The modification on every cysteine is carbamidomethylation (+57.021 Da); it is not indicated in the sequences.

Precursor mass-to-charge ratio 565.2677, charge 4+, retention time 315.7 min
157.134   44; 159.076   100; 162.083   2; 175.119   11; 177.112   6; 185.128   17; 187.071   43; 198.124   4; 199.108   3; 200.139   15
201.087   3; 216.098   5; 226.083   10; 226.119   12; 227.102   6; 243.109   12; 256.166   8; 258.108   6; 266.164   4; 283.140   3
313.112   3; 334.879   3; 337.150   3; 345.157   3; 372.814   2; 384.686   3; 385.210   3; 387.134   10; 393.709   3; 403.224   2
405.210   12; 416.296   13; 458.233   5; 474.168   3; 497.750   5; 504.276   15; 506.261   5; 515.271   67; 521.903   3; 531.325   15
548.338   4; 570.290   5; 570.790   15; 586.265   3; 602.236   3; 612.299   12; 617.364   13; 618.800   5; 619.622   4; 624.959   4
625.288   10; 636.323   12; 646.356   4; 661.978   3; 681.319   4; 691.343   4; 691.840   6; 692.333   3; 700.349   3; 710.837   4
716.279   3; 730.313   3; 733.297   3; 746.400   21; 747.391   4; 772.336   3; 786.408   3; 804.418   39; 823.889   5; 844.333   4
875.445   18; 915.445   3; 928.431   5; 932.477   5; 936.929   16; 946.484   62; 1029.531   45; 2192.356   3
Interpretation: DAAKPECSQNQPQGTDDRLK
Match probability: 99%
Mods: only the fixed ones
Elemental formula: C90H148N30O36S
Calculated monoisotopic mass: 2257.0393 Da
Precursor mass error: +1.0 ppm
Precursor neutral mass: 2257.042 Da
Cleavage: one end was not made by the enzyme
Order not shown by the fragments: D1-A2, P5-E6, N10-Q11, R18-K20
Assigned peaks:
mz,ion
159.076,a2+
187.071,b2+
198.124,int(QP-CO)
199.108,int(PE-CO)
200.139,y3-NH3++
216.098,int(SQ)
226.119,int(QP)
227.102,int(PE)
243.109,int(QN)
258.108,b3+
266.164,y4++
283.140,int(PQG)
387.134,int(PEC)
393.709,y7-H2O++
416.296,y3+
458.233,y8-NH3++
474.168,int(PECS)
506.261,y9-H2O++
515.271,y9++
531.325,y4+
570.290,y10-H2O++
570.790,y10-NH3++
612.299,b6+
624.959,y16+++
625.288,y16+++ isotope
636.323,y11++
646.356,y5+
691.343,y18+++
691.840,y12-NH3++
700.349,y12++
747.391,y6+
772.336,b7+
786.408,y7-H2O+
804.418,y7+
823.889,y14++
915.445,y8-NH3+
928.431,y16-NH3++
932.477,y8+
936.929,y16++
1029.531,y9+

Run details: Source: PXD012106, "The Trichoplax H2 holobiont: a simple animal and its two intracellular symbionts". The biological source of the sample is Trichoplax sp. H2. Sample details: material: whole animals. Digest: trypsin. Setup: Q Exactive, HCD.